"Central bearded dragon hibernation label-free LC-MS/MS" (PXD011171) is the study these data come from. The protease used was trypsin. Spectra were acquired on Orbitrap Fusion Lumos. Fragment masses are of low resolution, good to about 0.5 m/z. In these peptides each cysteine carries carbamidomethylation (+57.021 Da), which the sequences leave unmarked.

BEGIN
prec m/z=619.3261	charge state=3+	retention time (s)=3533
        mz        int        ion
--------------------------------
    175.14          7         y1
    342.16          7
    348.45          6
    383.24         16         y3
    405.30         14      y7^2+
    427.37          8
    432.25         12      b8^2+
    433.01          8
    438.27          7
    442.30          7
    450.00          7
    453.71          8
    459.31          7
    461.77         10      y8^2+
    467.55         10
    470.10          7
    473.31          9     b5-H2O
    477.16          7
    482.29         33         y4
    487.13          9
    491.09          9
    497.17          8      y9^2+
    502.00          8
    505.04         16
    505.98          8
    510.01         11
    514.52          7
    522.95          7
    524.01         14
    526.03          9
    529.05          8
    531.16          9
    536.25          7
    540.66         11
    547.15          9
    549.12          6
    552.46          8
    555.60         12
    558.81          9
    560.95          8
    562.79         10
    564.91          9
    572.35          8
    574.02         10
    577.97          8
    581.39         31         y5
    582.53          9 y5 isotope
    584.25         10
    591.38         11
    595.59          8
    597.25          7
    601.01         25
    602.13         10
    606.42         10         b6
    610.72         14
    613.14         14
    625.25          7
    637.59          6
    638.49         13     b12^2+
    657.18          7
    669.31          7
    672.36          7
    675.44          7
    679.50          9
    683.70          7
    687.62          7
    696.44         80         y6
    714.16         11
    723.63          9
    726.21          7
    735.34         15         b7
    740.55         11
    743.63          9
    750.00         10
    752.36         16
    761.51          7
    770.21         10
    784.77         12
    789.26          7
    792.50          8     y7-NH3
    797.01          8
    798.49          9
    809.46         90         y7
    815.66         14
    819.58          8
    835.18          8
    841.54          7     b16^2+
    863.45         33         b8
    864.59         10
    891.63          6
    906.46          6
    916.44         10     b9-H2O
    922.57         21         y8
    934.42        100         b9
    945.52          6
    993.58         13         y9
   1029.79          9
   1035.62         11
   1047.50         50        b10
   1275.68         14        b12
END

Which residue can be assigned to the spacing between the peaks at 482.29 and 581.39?
The gap comes to 99.10. The residue that fits is valine (V), residue mass 99.07.

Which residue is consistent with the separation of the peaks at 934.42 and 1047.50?
They sit 113.08 apart, and that matches leucine or isoleucine (L/I) (residue mass 113.08).

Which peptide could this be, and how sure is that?
KGFGTDEQAIIDVVAHR
Confidence: 0.99

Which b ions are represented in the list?
b6, b7, b8, b9, b10, b12 and b16.

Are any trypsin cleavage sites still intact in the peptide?
1, located after K1.

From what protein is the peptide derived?
Annexin (ANXA7, A0A6J0TH16), residues 171 to 187.

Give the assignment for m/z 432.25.
At m/z 432.25: b8^2+, corresponding to the first 8 residues (KGFGTDEQ), charge 2+.